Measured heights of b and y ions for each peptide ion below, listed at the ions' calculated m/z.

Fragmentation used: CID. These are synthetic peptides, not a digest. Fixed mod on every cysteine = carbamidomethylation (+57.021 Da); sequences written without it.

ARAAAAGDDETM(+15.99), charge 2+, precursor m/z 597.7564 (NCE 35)
> 1029.460,100 b11
> 928.412,62 b10
> 512.294,48 b6
> 441.257,39 b5
> 683.219,38 y6
> 684.342,36 b8
> 754.256,31 y7
> 267.101,29 y2
> 825.293,18 y8
> 799.369,16 b9
> 511.170,14 y4
> 515.233,13 b11(2+)
> 370.220,11 b4
> 569.315,11 b7
> 967.367,8 y10
> 396.144,4 y3
> 400.188,4 b9(2+)
> 896.330,3 y9
> 228.146,2 b2
> 285.161,2 b7(2+)
> 299.183,2 b3

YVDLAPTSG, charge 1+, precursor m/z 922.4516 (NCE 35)
> 361.172,100 y4
> 562.287,99 b5
> 847.420,59 b8
> 432.209,18 y5
> 760.388,14 b7
> 378.166,9 b3
> 660.320,8 y7
> 659.340,5 b6
> 491.250,4 b4
> 545.293,4 y6
> 759.388,1 y8

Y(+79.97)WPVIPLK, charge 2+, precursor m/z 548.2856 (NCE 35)
> 666.455,100 y6
> 430.116,89 b2
> 357.250,22 y3
> 739.321,19 b5
> 470.334,7 y4
> 626.237,6 b4
> 569.402,4 y5
> 285.205,2 y5(2+)
> 527.169,2 b3
> 949.458,1 b7

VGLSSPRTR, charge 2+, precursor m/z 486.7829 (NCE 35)
> 437.249,100 y8(2+)
> 408.738,85 y7(2+)
> 529.320,56 y4
> 703.385,51 y6
> 352.196,41 y6(2+)
> 816.469,41 y7
> 616.353,37 y5
> 798.447,37 b8
> 175.119,29 y1
> 308.680,29 y5(2+)
> 276.167,24 y2
> 270.181,22 b3
> 697.399,20 b7
> 265.164,17 y4(2+)
> 399.727,17 b8(2+)
> 444.245,17 b5
> 157.097,15 b2
> 357.213,15 b4
> 432.268,15 y3
> 873.490,12 y8
> 541.298,5 b6

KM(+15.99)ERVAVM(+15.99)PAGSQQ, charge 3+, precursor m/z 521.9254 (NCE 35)
> 709.350,100 b13(2+)
> 645.321,15 b12(2+)
> 601.805,10 b11(2+)
> 489.249,9 b8(2+)
> 573.294,5 b10(2+)
> 490.226,4 y5
> 415.731,2 b7(2+)
> 587.278,2 y6
> 718.337,2 y13(2+)

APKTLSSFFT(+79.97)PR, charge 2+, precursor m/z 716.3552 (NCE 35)
> 632.310,100 y10(2+)
> 272.172,75 y2
> 921.387,34 y7
> 517.739,29 y8(2+)
> 598.356,29 b6
> 680.837,29 y11(2+)
> 685.388,29 b7
> 1135.518,23 y9
> 511.324,22 b5
> 834.355,16 y6
> 979.525,15 b9
> 1160.539,13 b10
> 297.192,12 b3
> 1034.471,12 y8
> 747.323,11 y5
> 453.186,10 y3
> 600.254,10 y4
> 832.456,9 b8
> 580.773,8 b10(2+)
> 398.240,7 b4
> 629.299,7 b11(2+)
> 299.682,6 b6(2+)
> 1263.613,5 y10
> 568.263,4 y9(2+)
> 343.198,2 b7(2+)
> 417.681,2 y6(2+)
> 461.197,1 y7(2+)
> 1257.592,1 b11

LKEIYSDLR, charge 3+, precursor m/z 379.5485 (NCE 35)
> 490.262,100 y4
> 288.203,65 y2
> 403.230,31 y3
> 324.192,29 b5(2+)
> 327.166,29 y5(2+)
> 512.277,26 y8(2+)
> 245.635,21 y4(2+)
> 425.221,21 b7(2+)
> 367.708,18 b6(2+)
> 484.313,18 b4
> 647.376,11 b5
> 242.186,5 b2
> 653.325,5 y5
> 175.119,3 y1
> 371.229,3 b3

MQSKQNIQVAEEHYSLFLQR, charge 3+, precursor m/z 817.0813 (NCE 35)
> 1095.569,100 y18(2+)
> 763.446,59 y6
> 926.509,55 y7
> 988.005,48 y16(2+)
> 923.976,35 y15(2+)
> 1052.053,28 y17(2+)
> 696.849,27 y11(2+)
> 762.367,27 b13(2+)
> 1063.568,24 y8
> 563.330,17 y4
> 746.383,16 y12(2+)
> 843.899,16 b14(2+)
> 830.419,14 b7
> 866.954,14 y14(2+)
> 676.414,13 y5
> 1392.691,13 y11
> 1192.611,12 y9
> 532.288,11 y8(2+)
> 596.809,10 y9(2+)
> 416.262,9 y3
> 943.957,9 b16(2+)
> 1017.491,9 b17(2+)
> 1074.033,9 b18(2+)
> 1386.668,9 b12
> 603.292,8 b5
> 887.415,8 b15(2+)
> 1057.546,8 b9
> 1321.654,8 y10
> 260.106,7 b2
> 564.795,7 b10(2+)
> 1138.062,7 b19(2+)
> 1257.626,7 b11
> 958.477,6 b8
> 1128.583,6 b10
> 661.330,5 y10(2+)
> 1491.759,5 y12
> 347.138,4 b3
> 717.335,4 b6
> 303.178,3 y2
> 529.277,3 b9(2+)
> 1159.598,3 y19(2+)
> 475.233,2 b4
> 479.742,2 b8(2+)
> 629.316,2 b11(2+)
> 693.838,2 b12(2+)
> 810.412,1 y13(2+)
> 1619.818,1 y13

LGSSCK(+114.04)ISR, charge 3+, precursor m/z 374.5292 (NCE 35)
> 504.748,100 y8(2+)
> 476.237,72 y7(2+)
> 505.208,59 b5
> 262.151,35 y2
> 309.190,21 y4(2+)
> 175.119,16 y1
> 432.721,14 y6(2+)
> 171.113,12 b2
> 389.205,8 y5(2+)
> 345.177,6 b4
> 474.234,6 b8(2+)
> 747.345,4 b6
> 430.718,3 b7(2+)
> 617.373,3 y4
> 258.145,2 b3
> 375.235,2 y3

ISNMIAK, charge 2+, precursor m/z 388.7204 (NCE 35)
> 663.349,100 y6
> 576.317,88 y5
> 201.123,29 b2
> 147.113,13 y1
> 218.150,8 y2
> 331.234,7 y3
> 446.207,7 b4
> 462.274,7 y4
> 630.328,5 b6
> 559.291,4 b5
> 332.178,3 y6(2+)
> 315.166,2 b3

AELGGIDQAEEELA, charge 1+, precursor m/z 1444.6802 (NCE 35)
> 1355.633,100 b13
> 1242.548,69 b12
> 1113.506,37 b11
> 984.463,17 b10
> 1244.600,15 y12
> 855.421,13 b9
> 784.384,8 b8
> 1131.516,5 y11
> 789.362,3 y7
> 656.325,2 b7
> 904.389,2 y8